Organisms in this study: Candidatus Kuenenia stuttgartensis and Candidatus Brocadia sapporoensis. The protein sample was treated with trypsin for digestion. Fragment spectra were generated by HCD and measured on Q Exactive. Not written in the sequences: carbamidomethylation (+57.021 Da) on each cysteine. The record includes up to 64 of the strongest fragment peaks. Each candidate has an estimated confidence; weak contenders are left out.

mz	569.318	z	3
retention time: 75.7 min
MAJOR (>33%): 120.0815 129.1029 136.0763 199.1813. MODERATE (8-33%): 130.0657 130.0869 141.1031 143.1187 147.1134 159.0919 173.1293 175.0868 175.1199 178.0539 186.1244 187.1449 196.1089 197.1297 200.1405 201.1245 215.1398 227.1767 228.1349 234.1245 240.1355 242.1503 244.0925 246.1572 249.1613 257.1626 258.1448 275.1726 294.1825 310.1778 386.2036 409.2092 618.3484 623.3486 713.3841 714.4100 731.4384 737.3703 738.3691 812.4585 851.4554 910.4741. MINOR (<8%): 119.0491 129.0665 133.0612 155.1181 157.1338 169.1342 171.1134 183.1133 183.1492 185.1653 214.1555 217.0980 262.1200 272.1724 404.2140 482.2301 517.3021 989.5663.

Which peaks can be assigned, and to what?
y1 +K	147.1134
y2 +Q	275.1726
y3 +E	404.2140
y4 +I	517.3021
y5 +T	618.3484
y6 +L	731.4384
b6	713.3841
b7 +V	812.4585
y1-H2O	129.1029
y1-NH3	130.0869
y2-H2O	257.1626
y2-NH3	258.1448
y3-H2O	386.2036
y6-NH3	714.4100
immonium Y	136.0763

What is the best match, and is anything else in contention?
KIQLDDVYLTIEQK [confident]